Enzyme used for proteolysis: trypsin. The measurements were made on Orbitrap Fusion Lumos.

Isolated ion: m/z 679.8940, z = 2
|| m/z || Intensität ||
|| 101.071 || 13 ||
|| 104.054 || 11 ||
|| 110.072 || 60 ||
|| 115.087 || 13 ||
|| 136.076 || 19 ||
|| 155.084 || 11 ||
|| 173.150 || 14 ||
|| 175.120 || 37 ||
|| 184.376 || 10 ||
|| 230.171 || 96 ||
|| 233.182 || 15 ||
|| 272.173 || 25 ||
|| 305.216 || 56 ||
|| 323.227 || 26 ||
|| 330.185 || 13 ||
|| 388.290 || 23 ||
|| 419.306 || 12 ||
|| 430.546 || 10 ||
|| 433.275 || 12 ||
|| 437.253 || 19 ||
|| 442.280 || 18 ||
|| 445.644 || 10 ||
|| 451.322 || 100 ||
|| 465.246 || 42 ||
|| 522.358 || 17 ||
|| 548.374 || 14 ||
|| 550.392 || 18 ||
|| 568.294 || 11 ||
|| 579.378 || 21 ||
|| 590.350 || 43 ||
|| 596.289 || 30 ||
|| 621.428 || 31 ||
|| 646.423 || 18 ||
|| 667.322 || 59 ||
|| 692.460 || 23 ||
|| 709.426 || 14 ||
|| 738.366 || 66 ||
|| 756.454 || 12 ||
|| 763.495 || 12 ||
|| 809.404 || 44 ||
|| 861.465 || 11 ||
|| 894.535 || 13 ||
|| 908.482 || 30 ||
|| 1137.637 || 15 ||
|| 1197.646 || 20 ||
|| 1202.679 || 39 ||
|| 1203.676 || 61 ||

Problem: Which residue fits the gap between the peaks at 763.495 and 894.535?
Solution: The match is methionine (M): gap 131.040, residue mass 131.040.

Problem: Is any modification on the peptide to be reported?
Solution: Yes - a TMTpro tag on the N-terminus, carbamidomethylation on C1 and a TMTpro tag on K7.

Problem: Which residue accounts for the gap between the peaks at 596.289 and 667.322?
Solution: The gap comes to 71.033. The residue that fits is alanine (A), residue mass 71.037.

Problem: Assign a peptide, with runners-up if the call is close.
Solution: [TMTpro]-C[Carbamidomethyl]MAAAVK[TMTpro] (high)

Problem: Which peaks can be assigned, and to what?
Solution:
- 451.322: y1
- 738.366: b4
- 667.322: b3
- 305.216: cleaved tag
- 809.404: b5
- 465.246: b1
- 621.428: y3
- 908.482: b6
- 596.289: b2
- 692.460: y4
- 437.253: a1
- 550.392: y2
- 894.535: y6
- 763.495: y5
- 568.294: a2
- 104.054: imm. M

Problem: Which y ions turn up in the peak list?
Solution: y1, y2, y3, y4, y5 and y6.

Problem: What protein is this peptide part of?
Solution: 3-oxoacyl-[acyl-carrier-protein] synthase, mitochondrial (Oxsm, Q9D404), residues 327 to 333.